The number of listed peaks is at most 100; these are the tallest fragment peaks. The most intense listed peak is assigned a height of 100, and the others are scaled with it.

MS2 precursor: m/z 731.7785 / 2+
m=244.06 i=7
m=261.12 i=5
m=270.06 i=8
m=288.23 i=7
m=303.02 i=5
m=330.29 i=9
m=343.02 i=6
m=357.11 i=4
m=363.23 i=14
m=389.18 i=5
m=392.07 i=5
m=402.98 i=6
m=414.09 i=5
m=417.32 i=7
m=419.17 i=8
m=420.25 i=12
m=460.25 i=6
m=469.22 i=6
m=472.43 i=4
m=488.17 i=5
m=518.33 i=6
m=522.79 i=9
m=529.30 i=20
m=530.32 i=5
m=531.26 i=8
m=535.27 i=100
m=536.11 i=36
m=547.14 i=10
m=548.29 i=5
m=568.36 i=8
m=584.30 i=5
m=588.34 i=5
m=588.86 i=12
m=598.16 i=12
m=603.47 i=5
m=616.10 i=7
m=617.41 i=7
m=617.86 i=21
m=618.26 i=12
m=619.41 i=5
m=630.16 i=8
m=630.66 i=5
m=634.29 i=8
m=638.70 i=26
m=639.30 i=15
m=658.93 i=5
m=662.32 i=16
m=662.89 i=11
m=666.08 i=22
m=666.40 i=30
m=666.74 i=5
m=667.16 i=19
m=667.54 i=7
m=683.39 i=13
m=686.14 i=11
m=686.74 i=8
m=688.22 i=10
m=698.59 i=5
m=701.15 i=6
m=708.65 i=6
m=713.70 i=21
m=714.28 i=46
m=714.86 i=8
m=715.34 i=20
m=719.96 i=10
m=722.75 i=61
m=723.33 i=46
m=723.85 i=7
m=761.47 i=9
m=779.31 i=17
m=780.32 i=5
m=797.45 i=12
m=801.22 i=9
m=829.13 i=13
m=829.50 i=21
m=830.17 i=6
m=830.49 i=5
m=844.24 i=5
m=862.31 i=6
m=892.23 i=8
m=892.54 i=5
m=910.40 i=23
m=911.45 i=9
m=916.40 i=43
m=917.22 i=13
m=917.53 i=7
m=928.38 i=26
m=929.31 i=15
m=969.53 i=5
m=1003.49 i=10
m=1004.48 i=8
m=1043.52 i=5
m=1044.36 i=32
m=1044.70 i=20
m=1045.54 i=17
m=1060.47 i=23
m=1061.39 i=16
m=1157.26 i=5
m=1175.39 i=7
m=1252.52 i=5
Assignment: GETDGSSYMN[+0.9840]GGMR, 99%
Mods: deamidation on N10 | Chemical formula: C56H87N17O25S2 | Monoisotopic mass: 1461.5500 Da | Precursor error: -5.2 ppm | Explained intensity: 46% | Bonds covered: 10 of 13 | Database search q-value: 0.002 | Protein match: GS catalytic domain-containing protein (AB1Y20_016737, A0AB34IBY2) | Taxon: Prymnesium parvum | Residues whose order the peaks leave open: G1-E2, G12-R14
Annotated peaks:
mz,ion
535.27,y5
722.75,precursor-H2O(2+)
916.40,y8
536.11,y5 isotope
666.40,y6
928.38,b9
638.70,y12(2+)
910.40,b9-H2O
1060.47,y10
829.50,y7
529.30,b6-H2O
779.31,b8-H2O
1061.39,y10 isotope
929.31,b9 isotope
363.23,y3
917.22,y8 isotope
797.45,b8
420.25,y4
1003.49,y9
547.14,b6
911.45,b9-H2O isotope
270.06,b3-H2O
634.29,b7
1004.48,y9 isotope
1175.39,y11
460.25,b5
518.33,y5-NH3
588.34,y11(2+)
780.32,b8-H2O isotope
530.32,b6-H2O isotope

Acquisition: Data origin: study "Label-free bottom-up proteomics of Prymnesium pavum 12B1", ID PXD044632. The sample originates from Prymnesium parvum. Sample details: strain: 12B1; material: lyophilized cell pellet; extract: tryptic peptides (urea/SDS lysate). Enzymatic digestion was performed using trypsin. Fragment spectra were generated by CID and measured on Orbitrap Fusion. Expect fragment mass errors of up to 0.5 m/z.